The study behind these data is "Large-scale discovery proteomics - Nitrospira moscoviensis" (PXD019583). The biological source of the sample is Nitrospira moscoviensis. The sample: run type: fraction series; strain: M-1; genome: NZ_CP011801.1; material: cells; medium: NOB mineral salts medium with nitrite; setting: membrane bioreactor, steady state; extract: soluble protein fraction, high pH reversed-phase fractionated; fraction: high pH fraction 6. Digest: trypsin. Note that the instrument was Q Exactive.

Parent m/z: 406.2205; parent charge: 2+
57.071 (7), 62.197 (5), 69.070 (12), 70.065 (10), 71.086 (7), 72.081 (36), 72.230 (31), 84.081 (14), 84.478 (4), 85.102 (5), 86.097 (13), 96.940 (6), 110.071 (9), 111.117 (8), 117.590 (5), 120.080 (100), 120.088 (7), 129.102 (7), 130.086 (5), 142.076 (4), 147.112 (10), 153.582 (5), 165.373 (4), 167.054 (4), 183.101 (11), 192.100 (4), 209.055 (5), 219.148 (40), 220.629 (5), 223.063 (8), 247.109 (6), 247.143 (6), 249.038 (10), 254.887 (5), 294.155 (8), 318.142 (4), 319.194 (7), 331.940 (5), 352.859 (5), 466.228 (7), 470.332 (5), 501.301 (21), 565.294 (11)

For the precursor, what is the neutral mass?
810.426 Da, the result of (m/z minus 1.00728) times 2.

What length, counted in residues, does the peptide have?
Number of residues: 7.

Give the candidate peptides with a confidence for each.
FVVM(+15.99)ATK
ID confidence: 99%

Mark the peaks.
imm. V at 72.08, imm. K-NH3 at 84.08, imm. F at 120.08, y1-H2O at 129.10, y1-NH3 at 130.09, y1 at 147.11, a2 at 219.15, int VM(+15.99) at 247.11, b2 at 247.14, int VM(+15.99)A at 318.14, y3 at 319.19, y4 at 466.23, y5-CH4SO at 501.30, y5 at 565.29